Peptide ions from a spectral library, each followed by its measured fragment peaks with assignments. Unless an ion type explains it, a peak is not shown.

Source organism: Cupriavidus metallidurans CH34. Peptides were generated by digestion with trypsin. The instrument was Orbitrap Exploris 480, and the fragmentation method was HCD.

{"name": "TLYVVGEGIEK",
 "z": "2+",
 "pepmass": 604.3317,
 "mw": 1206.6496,
 "mz": [129.102,130.087,136.075,147.113,187.144,197.128,215.139,244.092,276.156,378.204,428.245,446.260,632.322,731.393,830.459,993.518],
 "y": [216,76,756,110,1000,79,451,70,118,136,67,135,231,372,172,288],
 "label": ["y1-H2O","y1-NH3","Y immonium","y1","a2","b2-H2O","b2","int(GEG)","y2","b3","y4-H2O","y4","y6","y7","y8","y9"]}
Confidence in the match: 0.99